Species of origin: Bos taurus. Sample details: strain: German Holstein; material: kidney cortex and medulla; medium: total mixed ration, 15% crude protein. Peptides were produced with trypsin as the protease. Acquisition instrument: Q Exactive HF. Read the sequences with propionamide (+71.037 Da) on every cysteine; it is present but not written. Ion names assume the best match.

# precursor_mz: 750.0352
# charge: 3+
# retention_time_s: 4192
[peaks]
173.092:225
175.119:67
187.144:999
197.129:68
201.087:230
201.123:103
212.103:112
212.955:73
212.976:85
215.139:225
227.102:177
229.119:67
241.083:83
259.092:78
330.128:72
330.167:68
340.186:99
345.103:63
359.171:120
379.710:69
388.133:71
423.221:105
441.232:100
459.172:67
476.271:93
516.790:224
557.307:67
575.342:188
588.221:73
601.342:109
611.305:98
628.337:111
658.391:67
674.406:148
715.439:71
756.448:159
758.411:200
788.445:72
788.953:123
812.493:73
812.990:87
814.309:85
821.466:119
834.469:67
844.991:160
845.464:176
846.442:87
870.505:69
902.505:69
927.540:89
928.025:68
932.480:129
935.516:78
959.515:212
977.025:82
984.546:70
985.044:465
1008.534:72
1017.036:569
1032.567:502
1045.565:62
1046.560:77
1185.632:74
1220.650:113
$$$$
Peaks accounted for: 173.092 (a2), 201.087 (b2), 330.128 (b3), 330.167 (EVT internal), 340.186 (PEL internal), 359.171 (PNF internal), 388.133 (EEQ(deam) internal), 441.232 (PELT internal), 459.172 (b4), 476.271 (y4), 516.790 (y9 2+), 557.307 (PNFVV internal), 575.342 (y5), 588.221 (b5), 674.406 (y6), 814.309 (b7), 821.466 (y7), 935.516 (y8), 1032.567 (y9), 1220.650 (y11)
Plausible peptides:
  AEEQ(deam)EPELTSTPNFVVEVTK (confidence 98%)
Molecular formula: C98H154N22O38
Monoisotopic mass: 2247.0794 Da
Precursor error: +1.9 ppm
Matched intensity: 31%
Organism: Bos taurus
Precursor neutral mass: 2247.084 Da
Stretches of unproven order: A1-E2, P6-E7, L8-T9, S10-T11, E17-K20